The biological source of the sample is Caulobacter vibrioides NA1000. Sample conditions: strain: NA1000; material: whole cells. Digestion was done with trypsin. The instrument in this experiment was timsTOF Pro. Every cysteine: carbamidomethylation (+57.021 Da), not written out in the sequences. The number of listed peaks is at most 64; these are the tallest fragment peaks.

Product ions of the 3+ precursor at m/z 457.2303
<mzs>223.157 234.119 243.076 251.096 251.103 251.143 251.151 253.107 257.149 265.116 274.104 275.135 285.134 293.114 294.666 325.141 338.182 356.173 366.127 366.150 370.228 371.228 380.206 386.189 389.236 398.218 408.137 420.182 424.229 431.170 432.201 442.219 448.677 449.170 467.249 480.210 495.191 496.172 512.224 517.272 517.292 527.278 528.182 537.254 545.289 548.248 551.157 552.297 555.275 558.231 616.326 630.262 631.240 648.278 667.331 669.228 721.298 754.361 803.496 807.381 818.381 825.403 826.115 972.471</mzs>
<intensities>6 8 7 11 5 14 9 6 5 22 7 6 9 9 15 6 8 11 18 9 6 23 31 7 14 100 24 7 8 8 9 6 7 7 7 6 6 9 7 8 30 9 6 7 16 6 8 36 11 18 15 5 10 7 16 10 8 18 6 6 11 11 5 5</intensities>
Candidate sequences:
1. FLHFASDYEIK, 99%
Modified residues: none
Elemental formula: C66H92N14O18
Monoisotopic mass: 1368.6714 Da
Precursor error: -1.7 ppm
Cleavages seen: 7 of 10
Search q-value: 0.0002
Taxon: Caulobacter vibrioides
Precursor neutral mass: 1368.669 Da
Peptide ends: one end was not made by the enzyme
Residues whose order the peaks leave open: F1-L2, E9-K11
Fragment ions:
int. LH-CO	223.157
int. LH	251.151
int. YE-CO	265.116
int. ASD	274.104
int. HF	285.134
int. YE	293.114
int. HFA	356.173
a3	370.228
y3-H2O	371.228
b3-H2O	380.206
y3	389.236
b3	398.218
a4	517.292
b4-H2O	527.278
b4	545.289
y4	552.297
y9(2+)	555.275
b5	616.326
y5	667.331
y6	754.361
y7-H2O	807.381
b7	818.381
y7	825.403
y8	972.471